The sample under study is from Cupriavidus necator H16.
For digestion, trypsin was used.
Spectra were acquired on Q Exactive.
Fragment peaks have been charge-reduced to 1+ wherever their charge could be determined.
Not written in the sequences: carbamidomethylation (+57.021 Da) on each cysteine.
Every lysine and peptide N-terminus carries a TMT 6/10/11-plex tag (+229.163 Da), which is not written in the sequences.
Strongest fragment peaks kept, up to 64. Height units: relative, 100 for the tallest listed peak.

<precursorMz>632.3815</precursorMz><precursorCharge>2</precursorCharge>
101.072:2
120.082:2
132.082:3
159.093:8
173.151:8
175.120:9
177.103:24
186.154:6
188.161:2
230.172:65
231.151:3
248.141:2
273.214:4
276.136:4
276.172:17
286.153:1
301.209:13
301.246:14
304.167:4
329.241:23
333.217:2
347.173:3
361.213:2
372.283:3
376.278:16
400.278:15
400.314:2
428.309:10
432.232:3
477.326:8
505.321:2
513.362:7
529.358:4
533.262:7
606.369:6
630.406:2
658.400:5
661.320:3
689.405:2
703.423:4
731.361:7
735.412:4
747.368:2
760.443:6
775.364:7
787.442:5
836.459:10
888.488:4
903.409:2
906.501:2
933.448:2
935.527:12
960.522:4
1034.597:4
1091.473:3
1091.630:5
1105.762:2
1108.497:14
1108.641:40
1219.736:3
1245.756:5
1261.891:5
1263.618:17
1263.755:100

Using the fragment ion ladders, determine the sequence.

Precursor m/z = 632.3815, charge = 2+, neutral mass = 1262.748 Da.

y series, C-terminal residue first, counted from water plus a proton (19.018):
y1 376.278: +357.260 = K(+229.16)
y2 477.326: +101.048 = T
y3 606.369: +129.043 = E
y4 735.412: +129.043 = E
y5 836.459: +101.047 = T
y6 935.527: +99.068 = V
MH+ exceeds the last y ion by 328.23, corresponding to V with the terminal +229.16

Reading the b ions from the N-terminus, with a proton (1.007) as the start:
b1 329.241: +328.234 = V with the terminal +229.16
b2 428.309: +99.068 = V
b3 529.358: +101.049 = T
b4 658.400: +129.042 = E
b5 787.442: +129.042 = E
b6 888.488: +101.046 = T
Going from the last b ion to the whole peptide (MH+ minus water): 357.26 = K(+229.16)

The match is the peptide VVTEETK. Its calculated mass is 1262.749 Da.

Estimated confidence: 0.99
Fragment ions:
mz,ion
230.17,cleaved tag
301.25,a1+
329.24,b1+
376.28,y1+
400.31,a2+
428.31,b2+
477.33,y2+
529.36,b3+
606.37,y3+
630.41,a4+
658.40,b4+
735.41,y4+
787.44,b5+
836.46,y5+
888.49,b6+
935.53,y6+
1263.76,precursor+